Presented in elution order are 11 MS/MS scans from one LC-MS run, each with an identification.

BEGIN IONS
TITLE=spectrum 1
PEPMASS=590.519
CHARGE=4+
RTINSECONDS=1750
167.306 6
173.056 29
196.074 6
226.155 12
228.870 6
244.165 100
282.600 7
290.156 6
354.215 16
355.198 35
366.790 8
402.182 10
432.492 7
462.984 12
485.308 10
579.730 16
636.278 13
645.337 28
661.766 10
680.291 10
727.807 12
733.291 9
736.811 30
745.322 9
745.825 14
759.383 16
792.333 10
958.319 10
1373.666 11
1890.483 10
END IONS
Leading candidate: DGSTC(+57.02)SAGRHELSNQNC(+57.02)LQPK, probability 0.90
PTMs: carbamidomethylation on C5 and carbamidomethylation on C17
Matched intensity: 70%
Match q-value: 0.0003
Organism: Salmo salar
Observed mass: 2358.047 Da
Stretches of unproven order: D1-G2, S3-E11, S13-N14, L18-Q19, P20-K21
Interpreted peaks:
244.165	y2 +PK
485.308	y4 +LQ
645.337	y5 +C(+57.02)
759.383	y6 +N
173.056	b2 +DG
579.730	b11^2+
636.278	b12^2+ +L
736.811	b14^2+ +SN
226.155	y2-H2O
354.215	y3-H2O
355.198	y3-NH3
727.807	b14-H2O^2+
792.333	b15-NH3^2+
402.182	int C(+57.02)LQ

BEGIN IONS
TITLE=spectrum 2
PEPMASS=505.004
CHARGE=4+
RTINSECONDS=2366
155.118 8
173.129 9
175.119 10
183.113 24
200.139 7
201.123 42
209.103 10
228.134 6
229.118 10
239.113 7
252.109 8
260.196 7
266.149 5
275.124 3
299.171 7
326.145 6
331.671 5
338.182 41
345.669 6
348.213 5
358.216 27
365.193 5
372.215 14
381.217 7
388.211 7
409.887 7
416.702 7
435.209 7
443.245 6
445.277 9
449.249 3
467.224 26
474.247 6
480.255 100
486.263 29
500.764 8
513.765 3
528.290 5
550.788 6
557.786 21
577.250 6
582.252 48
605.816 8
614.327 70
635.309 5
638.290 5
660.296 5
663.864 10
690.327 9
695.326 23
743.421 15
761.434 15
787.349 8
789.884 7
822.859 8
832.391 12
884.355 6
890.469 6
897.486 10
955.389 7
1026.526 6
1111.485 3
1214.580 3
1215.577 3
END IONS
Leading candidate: LSTHHNLGMESDHLNALK, probability 0.99
PTMs: none
Matched intensity: 18%
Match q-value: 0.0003
Organism: Salmo salar
Observed mass: 2015.987 Da
Stretches of unproven order: T3-H4, H5-N6, G8-M9, S11-D12, H13-L14, N15-A16, L17-K18
Interpreted peaks:
260.196	y2 +LK
445.277	y4 +NA
348.213	y6^2+ +HL
897.486	y8 +SD
449.249	y8^2+
1026.526	y9 +E
513.765	y9^2+
1214.580	y11 +GM
789.884	y14^2+ +HNL
635.309	y17^3+ +STH
201.123	b2 +LS
690.327	b6
345.669	b6^2+
183.113	b2-H2O
173.129	a2
1215.577	y11 M+1

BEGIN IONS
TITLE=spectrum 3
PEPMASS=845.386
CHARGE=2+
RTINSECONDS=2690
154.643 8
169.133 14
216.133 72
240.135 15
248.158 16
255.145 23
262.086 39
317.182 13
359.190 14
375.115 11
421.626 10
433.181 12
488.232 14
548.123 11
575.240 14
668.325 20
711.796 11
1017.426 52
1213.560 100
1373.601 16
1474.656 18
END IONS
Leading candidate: SKTC(+57.02)PVSMMYQETK, probability 0.90
PTMs: carbamidomethylation on C4
Matched intensity: 74%
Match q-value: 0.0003
Observed mass: 1688.757 Da
Stretches of unproven order: S1-K2, P5-V6, S7-M9, Y10-E12, T13-K14
Interpreted peaks:
248.158	y2 +TK
668.325	y5 +YQE
1017.426	y8 +SMM
1213.560	y10 +PV
1373.601	y11 +C(+57.02)
1474.656	y12 +T
216.133	b2 +SK
317.182	b3 +T
359.190	y3-H2O
488.232	y4-NH3
262.086	int TC(+57.02)

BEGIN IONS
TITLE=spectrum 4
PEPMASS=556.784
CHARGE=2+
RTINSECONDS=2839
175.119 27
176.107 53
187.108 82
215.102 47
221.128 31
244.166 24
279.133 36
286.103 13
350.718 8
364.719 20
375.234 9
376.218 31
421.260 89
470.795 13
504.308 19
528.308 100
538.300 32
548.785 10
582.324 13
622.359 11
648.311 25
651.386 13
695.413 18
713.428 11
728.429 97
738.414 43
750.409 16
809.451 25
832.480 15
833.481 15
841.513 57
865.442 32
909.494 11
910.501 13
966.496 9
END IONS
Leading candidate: DSTASIYVTR, probability 0.99
PTMs: none
Matched intensity: 16%
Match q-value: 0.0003
Observed mass: 1111.553 Da
Stretches of unproven order: D1-S2, V8-T9
Interpreted peaks:
175.119	y1 +R
375.234	y3 +VT
538.300	y4 +Y
651.386	y5 +I
738.414	y6 +S
809.451	y7 +A
910.501	y8 +T
286.103	b3-H2O

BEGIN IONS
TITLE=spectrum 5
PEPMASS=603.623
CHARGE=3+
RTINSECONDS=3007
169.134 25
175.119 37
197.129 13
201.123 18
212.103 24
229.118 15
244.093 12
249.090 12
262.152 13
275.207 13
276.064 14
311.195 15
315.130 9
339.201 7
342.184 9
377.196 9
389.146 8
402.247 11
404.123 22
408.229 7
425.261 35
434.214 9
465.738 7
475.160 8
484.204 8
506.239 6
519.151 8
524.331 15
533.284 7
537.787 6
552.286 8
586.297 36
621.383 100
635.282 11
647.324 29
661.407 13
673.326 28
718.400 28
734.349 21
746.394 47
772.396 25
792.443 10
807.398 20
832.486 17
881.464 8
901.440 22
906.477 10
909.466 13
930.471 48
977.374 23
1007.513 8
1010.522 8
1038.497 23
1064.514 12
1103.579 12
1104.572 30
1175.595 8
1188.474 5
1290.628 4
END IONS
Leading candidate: (-17.03)-QKEDGSFSDPNPVIHR, probability 0.90
PTMs: cyclisation to pyroglutamate on the N-terminus
Matched intensity: 31%
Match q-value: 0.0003
Organism: Salmo salar
Observed mass: 1807.847 Da
Stretches of unproven order: Q1-D4, G5-D9, P10-N11, I14-H15
Interpreted peaks:
175.119	y1 +R
425.261	y3 +IH
524.331	y4 +V
621.383	y5 +P
311.195	y5^2+
832.486	y7 +PN
484.204	b4
1188.474	b11
718.400	y6-NH3
930.471	y8-NH3
465.738	y8-NH3^2+

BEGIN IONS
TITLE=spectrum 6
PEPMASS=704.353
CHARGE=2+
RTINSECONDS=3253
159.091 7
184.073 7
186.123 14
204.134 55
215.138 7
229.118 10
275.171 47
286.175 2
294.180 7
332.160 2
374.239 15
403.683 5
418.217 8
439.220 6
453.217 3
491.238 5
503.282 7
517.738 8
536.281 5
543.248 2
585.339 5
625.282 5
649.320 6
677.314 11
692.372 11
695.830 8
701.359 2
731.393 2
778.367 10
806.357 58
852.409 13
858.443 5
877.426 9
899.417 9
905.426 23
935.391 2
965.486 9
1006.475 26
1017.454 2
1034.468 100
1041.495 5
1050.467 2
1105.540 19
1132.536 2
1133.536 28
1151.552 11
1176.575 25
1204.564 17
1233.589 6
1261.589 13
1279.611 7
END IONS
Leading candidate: GRNYWEVEVAGK, probability 0.99
PTMs: none
Matched intensity: 78%
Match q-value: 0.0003
Organism: Salmo salar
Observed mass: 1406.691 Da
Stretches of unproven order: G1-Y4
Interpreted peaks:
204.134	y2 +GK
275.171	y3 +A
374.239	y4 +V
503.282	y5 +E
731.393	y7 +EV
491.238	b4
677.314	b5 +W
806.357	b6 +E
403.683	b6^2+
905.426	b7 +V
453.217	b7^2+
1034.468	b8 +E
517.738	b8^2+
1133.536	b9 +V
1204.564	b10 +A
1261.589	b11 +G
186.123	y2-H2O
1176.575	y10-H2O
649.320	a5
778.367	a6
877.426	a7
1006.475	a8
1105.540	a9
229.118	int EV
159.091	immonium W

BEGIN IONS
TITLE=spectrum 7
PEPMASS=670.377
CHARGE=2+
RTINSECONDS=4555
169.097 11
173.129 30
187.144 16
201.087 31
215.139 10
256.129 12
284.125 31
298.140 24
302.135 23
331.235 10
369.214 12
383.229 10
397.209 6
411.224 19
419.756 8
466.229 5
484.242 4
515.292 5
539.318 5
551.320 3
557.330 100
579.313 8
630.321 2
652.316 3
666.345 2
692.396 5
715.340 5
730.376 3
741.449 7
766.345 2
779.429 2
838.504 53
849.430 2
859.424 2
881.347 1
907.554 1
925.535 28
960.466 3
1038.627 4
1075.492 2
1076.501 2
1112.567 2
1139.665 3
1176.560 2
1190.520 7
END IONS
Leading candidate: AETLSPAIPEALK, probability 0.99
PTMs: none
Matched intensity: 81%
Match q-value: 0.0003
Organism: Salmo salar
Observed mass: 1338.739 Da
Stretches of unproven order: A1-E2, A7-I8, P9-E10, A11-K13
Interpreted peaks:
331.235	y3 +ALK
557.330	y5 +PE
741.449	y7 +AI
838.504	y8 +P
419.756	y8^2+
925.535	y9 +S
1038.627	y10 +L
1139.665	y11 +T
201.087	b2 +AE
302.135	b3 +T
539.318	y5-H2O
284.125	b3-H2O
397.209	b4-H2O
484.242	b5-H2O
169.097	int PA
187.144	int TL-CO
215.139	int TL
256.129	int SPA
298.140	int PEA
369.214	int LSPA
411.224	int AIPE
579.313	int PAIPEA

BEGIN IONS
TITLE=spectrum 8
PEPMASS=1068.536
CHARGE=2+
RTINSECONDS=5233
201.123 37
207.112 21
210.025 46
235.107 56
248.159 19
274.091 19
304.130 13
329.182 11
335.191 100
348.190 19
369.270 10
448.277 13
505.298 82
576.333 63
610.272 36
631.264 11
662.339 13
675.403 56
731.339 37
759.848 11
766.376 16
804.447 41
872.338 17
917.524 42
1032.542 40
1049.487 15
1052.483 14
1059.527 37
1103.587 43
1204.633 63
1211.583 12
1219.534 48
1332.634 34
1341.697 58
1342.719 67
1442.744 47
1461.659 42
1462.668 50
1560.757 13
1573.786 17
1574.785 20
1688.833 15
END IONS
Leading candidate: YALSQMTHTADLEVAGLSTK, probability 0.99
PTMs: none
Matched intensity: 81%
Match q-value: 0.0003
Organism: Salmo salar
Observed mass: 2135.057 Da
Stretches of unproven order: Y1-A2, S4-Q5, T19-K20
Interpreted peaks:
248.159	y2 +TK
335.191	y3 +S
448.277	y4 +L
505.298	y5 +G
576.333	y6 +A
675.403	y7 +V
804.447	y8 +E
917.524	y9 +L
1032.542	y10 +D
1103.587	y11 +A
1204.633	y12 +T
1341.697	y13 +H
1442.744	y14 +T
1573.786	y15 +M
235.107	b2 +YA
348.190	b3 +L
1219.534	b11
610.272	b11^2+
1332.634	b12 +L
1461.659	b13 +E
731.339	b13^2+
1560.757	b14 +V
662.339	y13-H2O^2+
207.112	a2
1059.527	prec-H2O^2+
201.123	int LS
329.182	int LSQ
1462.668	b13 M+1
1574.785	y15 M+1

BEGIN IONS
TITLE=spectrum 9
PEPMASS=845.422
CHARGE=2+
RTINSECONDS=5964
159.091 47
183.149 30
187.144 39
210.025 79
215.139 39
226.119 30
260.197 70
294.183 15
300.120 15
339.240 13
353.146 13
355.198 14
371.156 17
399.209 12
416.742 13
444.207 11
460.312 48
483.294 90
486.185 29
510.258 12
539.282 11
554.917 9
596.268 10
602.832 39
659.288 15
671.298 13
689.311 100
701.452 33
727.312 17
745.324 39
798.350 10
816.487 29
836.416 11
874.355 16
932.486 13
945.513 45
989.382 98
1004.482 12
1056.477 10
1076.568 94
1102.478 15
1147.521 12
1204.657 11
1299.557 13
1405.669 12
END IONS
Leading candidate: (-17.03)-QTSADKMEDLQSLLK, probability 0.99
PTMs: cyclisation to pyroglutamate on the N-terminus
Matched intensity: 52%
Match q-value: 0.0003
Organism: Salmo salar
Observed mass: 1688.829 Da
Stretches of unproven order: Q1-S3, L14-K15
Interpreted peaks:
260.197	y2 +LK
460.312	y4 +SL
701.452	y6 +LQ
816.487	y7 +D
945.513	y8 +E
1076.568	y9 +M
1204.657	y10 +K
602.832	y10^2+
300.120	b3 +(-17.03)-QTS
371.156	b4 +A
486.185	b5 +D
745.324	b7 +KM
874.355	b8 +E
989.382	b9 +D
1102.478	b10 +L
659.288	b12^2+ +QS
353.146	b4-H2O
596.268	b6-H2O
727.312	b7-H2O
1299.557	b12-H2O
836.416	prec-H2O^2+
444.207	int DLQS

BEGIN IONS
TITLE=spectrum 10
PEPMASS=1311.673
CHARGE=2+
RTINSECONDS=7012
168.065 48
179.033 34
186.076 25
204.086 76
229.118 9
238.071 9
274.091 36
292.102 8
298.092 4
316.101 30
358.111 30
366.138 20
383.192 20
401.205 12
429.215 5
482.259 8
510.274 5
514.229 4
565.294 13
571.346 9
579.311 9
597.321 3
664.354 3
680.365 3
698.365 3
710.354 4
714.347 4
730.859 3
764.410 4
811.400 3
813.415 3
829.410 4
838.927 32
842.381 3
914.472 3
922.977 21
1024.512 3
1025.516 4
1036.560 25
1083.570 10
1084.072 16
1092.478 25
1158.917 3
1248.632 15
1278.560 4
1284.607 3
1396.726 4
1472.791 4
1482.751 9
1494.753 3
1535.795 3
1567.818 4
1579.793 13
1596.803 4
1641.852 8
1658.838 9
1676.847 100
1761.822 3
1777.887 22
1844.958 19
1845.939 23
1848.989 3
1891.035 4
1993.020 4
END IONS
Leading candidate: VEATVMTLTPPSFPDTALSVSTTTR, probability 0.90
PTMs: none
Matched intensity: 36%
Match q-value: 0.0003
Organism: Salmo salar
Observed mass: 2621.331 Da
Stretches of unproven order: V1-E2, A3-T4, V5-L8, P14-D15, T16-S19, S21-R25
Interpreted peaks:
565.294	y5
664.354	y6 +V
1036.560	y10
1248.632	y12 +PD
698.365	y13^2+ +F
1482.751	y14 +S
1579.793	y15 +P
1676.847	y16 +P
838.927	y16^2+
1777.887	y17 +T
229.118	b2 +VE
401.205	b4 +AT
1658.838	y16-H2O
383.192	b4-H2O
482.259	b5-H2O
714.347	b7-H2O
1025.516	b10-H2O
429.215	int PPSF

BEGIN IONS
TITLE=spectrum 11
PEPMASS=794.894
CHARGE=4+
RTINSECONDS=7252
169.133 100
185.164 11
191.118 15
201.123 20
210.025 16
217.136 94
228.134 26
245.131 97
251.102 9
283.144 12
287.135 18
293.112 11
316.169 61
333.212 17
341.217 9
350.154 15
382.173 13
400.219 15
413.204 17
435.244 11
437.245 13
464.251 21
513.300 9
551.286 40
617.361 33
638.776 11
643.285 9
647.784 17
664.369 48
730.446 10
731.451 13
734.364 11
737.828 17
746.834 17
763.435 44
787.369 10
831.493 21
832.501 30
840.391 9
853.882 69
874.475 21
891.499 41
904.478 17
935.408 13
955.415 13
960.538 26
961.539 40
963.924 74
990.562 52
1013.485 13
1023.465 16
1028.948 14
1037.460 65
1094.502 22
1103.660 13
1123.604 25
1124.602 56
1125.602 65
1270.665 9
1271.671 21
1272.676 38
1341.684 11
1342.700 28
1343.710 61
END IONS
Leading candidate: KDRFEHAC(+57.02)YSPTVDYGFIVQVISMSVK, probability 0.99
PTMs: carbamidomethylation on C8
Matched intensity: 37%
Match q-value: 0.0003
Organism: Salmo salar
Observed mass: 3175.547 Da
Stretches of unproven order: K1-S10, P11-T12, V13-D14, S25-K27
Interpreted peaks:
333.212	y3 +SVK
464.251	y4 +M
551.286	y5 +S
664.369	y6 +I
763.435	y7 +V
891.499	y8 +Q
990.562	y9 +V
1103.660	y10 +I
647.784	b10^2+
746.834	b12^2+ +PT
853.882	b14^2+ +VD
935.408	b15^2+ +Y
963.924	b16^2+ +G
1037.460	b17^2+ +F
874.475	y8-NH3
437.245	y8-H2O^2+
638.776	b10-H2O^2+
737.828	b12-H2O^2+
787.369	b13-H2O^2+
955.415	b16-NH3^2+
1028.948	b17-NH3^2+
341.217	int IVQ
413.204	int PTVD
Probable co-eluting peptide: LMAFYETISQAIKA, 2+, precursor 793.42. Ions: b2 245.131, b3 316.169, y6 617.361, y7 730.446, y8 831.493, y9 960.538, y10 1123.604, y11 1270.665

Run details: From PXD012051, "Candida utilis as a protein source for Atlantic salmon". This one is from Salmo salar. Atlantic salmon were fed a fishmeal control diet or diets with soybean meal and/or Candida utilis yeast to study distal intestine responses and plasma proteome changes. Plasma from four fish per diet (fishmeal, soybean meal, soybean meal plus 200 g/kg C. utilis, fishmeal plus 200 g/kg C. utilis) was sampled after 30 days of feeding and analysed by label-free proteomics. Recorded for this sample: material: blood plasma. Protein cleavage by trypsin. Instrument used: Q Exactive.